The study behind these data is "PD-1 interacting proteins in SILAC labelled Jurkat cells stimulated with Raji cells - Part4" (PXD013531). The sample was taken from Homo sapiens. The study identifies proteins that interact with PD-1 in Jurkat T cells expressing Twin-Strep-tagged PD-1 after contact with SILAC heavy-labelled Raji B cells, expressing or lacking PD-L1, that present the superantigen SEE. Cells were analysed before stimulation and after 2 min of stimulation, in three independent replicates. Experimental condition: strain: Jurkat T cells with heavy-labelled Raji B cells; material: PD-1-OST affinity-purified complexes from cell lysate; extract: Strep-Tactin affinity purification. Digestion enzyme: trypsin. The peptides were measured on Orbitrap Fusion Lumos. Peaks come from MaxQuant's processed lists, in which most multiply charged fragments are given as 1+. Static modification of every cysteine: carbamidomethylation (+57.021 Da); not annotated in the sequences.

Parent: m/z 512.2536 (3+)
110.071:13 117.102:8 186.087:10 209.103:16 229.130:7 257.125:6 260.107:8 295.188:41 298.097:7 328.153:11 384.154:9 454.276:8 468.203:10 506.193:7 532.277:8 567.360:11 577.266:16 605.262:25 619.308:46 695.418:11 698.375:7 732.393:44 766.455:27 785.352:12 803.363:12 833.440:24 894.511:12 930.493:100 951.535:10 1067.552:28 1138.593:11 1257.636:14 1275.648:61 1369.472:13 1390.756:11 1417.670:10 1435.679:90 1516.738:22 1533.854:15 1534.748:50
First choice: VCHAHPTLSEAFR[Label:13C(6)15N(4)]
Confidence: high, 99%
PTMs: a heavy SILAC label on R13
Calculated monoisotopic mass: 1533.7386 Da
Mass error: +0.2 ppm
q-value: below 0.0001
Organism: Homo sapiens
Observed mass: 1533.739 Da
Residues whose order the peaks leave open: E10-R13
Peak labels: 532.277 is y4; 619.308 is y5; 732.393 is y6; 833.440 is y7; 930.493 is y8; 1067.552 is y9; 1138.593 is y10; 1275.648 is y11; 1435.679 is y12; 260.107 is b2; 468.203 is b4; 605.262 is b5; 803.363 is b7; 1257.636 is y11-18; 1417.670 is y12-18; 785.352 is b7-18; 577.266 is a5; 1534.748 is parent; 209.103 is int(HA); 298.097 is int(CH); 506.193 is int(CHAH); 110.071 is immonium H